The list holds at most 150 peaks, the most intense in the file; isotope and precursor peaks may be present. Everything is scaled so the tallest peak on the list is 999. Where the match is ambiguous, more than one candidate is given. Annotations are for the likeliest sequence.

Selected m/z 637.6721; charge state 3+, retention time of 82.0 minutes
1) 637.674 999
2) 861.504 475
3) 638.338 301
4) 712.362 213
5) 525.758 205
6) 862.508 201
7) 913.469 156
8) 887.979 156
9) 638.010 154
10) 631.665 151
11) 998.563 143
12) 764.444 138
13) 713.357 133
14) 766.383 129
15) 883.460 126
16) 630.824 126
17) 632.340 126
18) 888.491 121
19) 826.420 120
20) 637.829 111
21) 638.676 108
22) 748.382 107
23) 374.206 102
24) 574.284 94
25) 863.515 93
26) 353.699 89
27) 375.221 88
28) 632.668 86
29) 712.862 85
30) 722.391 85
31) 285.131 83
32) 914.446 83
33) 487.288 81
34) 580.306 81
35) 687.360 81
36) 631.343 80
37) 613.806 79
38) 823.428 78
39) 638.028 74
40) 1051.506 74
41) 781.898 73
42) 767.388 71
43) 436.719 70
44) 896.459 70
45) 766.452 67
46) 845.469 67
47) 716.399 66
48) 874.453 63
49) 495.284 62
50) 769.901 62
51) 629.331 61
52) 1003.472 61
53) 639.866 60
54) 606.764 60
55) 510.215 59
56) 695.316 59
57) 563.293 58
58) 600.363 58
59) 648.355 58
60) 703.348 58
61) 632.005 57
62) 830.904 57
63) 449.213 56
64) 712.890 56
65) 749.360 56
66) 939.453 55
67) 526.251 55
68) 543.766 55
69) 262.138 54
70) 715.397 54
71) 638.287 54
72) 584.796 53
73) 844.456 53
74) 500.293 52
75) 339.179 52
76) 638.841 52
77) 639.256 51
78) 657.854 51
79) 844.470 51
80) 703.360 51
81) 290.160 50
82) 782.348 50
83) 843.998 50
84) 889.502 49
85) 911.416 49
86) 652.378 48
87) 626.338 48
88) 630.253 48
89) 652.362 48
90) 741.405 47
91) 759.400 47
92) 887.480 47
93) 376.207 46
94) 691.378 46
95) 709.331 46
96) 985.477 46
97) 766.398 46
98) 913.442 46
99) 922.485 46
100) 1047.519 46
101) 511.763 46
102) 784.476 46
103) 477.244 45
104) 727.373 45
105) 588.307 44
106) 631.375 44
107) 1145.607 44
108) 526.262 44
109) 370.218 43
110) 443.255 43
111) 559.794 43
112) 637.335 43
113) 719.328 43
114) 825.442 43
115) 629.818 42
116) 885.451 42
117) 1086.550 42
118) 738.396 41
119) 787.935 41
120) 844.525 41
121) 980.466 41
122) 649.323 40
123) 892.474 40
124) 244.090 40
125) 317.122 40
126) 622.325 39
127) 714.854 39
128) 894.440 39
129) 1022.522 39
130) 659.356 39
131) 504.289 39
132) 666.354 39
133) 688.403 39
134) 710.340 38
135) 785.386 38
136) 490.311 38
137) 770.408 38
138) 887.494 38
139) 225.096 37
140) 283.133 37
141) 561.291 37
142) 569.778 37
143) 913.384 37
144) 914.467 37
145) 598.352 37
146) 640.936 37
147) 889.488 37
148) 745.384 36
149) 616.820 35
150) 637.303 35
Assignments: y2 (262.138) | y3 (375.221) | y6 (764.444) | y7 (861.504) | y8 (998.563) | y10^2 (666.354) | y14^2 (887.480) | b2 (225.096) | b5 (580.306) | b6 (766.383) | b7 (913.442) | b8^2 (525.758) | b9^2 (574.284) | b10^2 (630.824) | b11^2 (712.362) | b13^2 (825.442) | y7-NH3 (844.470) | b6-H2O (748.382) | b11-H2O^2 (703.360) | p-H2O^3 (631.665) | p^3 (637.674) | internal PLY (374.206) | internal PLYL (487.288) | internal PLYLLD (715.397) | b8^2 13C (526.262) | p-H2O^3 13C (632.005) | p-H2O^3 13C2 (632.340) | p^3 13C (638.010) | b11^2 13C (712.862) | b6 13C (767.388) | y7 13C (862.508) | y7 13C2 (863.515)
Putative peptide: HSLLEWFHPLYLLDK, 99%
Formula: C94H135N21O22
Error: -7.6 ppm
Bond coverage: 11 of 14
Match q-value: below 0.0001
From protein: Tissue alpha-L-fucosidase (FUCA1, P04066)
Residues: 183-197
Species: Homo sapiens
Peptide ends: one end was not made by the enzyme
Residues whose order the peaks leave open: L3-E5, D14-K15

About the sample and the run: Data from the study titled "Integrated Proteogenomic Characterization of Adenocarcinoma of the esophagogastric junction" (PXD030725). The sample derives from Homo sapiens. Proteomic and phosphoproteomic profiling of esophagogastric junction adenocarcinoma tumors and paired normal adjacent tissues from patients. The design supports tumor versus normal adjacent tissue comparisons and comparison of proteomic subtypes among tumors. Proteolysis was carried out with trypsin. Mass spectrometer used: autoflex.